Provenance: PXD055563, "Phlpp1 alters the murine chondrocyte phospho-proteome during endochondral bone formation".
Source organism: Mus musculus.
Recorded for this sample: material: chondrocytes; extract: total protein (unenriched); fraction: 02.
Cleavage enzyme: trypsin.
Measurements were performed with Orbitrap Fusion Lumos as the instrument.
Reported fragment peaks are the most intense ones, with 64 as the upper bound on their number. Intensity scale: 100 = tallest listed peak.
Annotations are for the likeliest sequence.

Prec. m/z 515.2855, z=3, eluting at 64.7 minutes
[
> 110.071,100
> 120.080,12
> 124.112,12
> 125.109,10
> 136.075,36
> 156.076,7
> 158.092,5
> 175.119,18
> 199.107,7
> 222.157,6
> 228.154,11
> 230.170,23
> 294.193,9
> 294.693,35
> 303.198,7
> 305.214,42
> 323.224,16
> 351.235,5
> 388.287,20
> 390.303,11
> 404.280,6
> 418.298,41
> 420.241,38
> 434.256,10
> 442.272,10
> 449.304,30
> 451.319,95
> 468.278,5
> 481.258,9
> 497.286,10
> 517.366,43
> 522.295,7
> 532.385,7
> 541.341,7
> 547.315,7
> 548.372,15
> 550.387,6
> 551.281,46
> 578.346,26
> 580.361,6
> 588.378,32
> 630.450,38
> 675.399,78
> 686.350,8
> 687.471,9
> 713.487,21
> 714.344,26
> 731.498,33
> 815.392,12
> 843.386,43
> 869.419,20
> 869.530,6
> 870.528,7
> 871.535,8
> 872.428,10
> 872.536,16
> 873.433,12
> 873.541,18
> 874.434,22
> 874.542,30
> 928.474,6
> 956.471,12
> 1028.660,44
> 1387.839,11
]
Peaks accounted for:
mz,ion
110.071,imm. H
136.075,imm. Y
294.693,y2²⁺
305.214,intact tag
351.235,y3²⁺
420.241,b1
451.319,y1
497.286,y5²⁺
551.281,b2
588.378,y2
686.350,a3
714.344,b3
815.392,a4
843.386,b4
928.474,a5
956.471,b5
Plausible peptides: {"[TMTpro]-N[Deamidated]MYELHK[TMTpro]": "99%"}
Formula: C57[13C]14H112N12[15N]4O19S | Calculated monoisotopic mass: 1542.8361 Da | Precursor error: -1.0 ppm | Share of listed intensity explained: 41% | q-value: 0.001 | From protein: Eukaryotic translation initiation factor 3 subunit F (Eif3f, Q9DCH4) | Position in protein: 159-165 | Neutral mass: 1542.835 Da | Stretches of unproven order: none